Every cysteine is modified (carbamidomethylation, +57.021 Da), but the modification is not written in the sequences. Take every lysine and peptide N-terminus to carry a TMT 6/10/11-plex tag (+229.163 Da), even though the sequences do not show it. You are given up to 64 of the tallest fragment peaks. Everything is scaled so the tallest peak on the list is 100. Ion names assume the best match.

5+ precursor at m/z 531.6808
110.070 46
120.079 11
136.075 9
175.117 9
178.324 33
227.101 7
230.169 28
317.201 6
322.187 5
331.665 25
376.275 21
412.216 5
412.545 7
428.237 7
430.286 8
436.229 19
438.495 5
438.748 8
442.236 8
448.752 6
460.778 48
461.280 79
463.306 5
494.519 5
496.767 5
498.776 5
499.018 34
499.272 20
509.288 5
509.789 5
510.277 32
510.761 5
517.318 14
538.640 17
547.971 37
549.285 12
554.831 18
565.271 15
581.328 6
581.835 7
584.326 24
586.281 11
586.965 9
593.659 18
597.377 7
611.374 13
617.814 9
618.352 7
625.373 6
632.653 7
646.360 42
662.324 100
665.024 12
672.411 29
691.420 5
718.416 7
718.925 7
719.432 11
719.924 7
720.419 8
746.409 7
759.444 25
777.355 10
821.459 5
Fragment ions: 662.32 is y5, 110.07 is imm. H, 646.36 is b4, 547.97 is b10(3+), 510.28 is b9(3+), 230.17 is whole tag, 759.44 is b5, 331.67 is y5(2+), 436.23 is y3, 593.66 is b11(3+), 565.27 is y4, 517.32 is b3, 665.02 is b13(3+), 586.28 is b8(2+), 120.08 is imm. F, 777.36 is y6, 175.12 is y1, 586.97 is y12(3+), 430.29 is b2, 632.65 is y13(3+), 746.41 is int CDKL, 227.10 is int PE, 317.20 is b1, 448.75 is b6(2+), 821.46 is b10(2+), 322.19 is y2
Peptide call: SLSELHCDKLHVDPENFR
Estimated probability: 99%
Formula: C110[13C]8H186N30[15N]2O35S
Calculated monoisotopic mass: 2653.3688 Da
Precursor mass error: -0.5 ppm
Bonds covered: 16 of 17
Neutral mass: 2653.368 Da
Cleavage: one end was not made by the enzyme

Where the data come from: Species: Homo sapiens. Experimental condition: material: cultured cells. The digesting enzyme was trypsin. Run on Orbitrap Fusion Lumos, fragmented with HCD.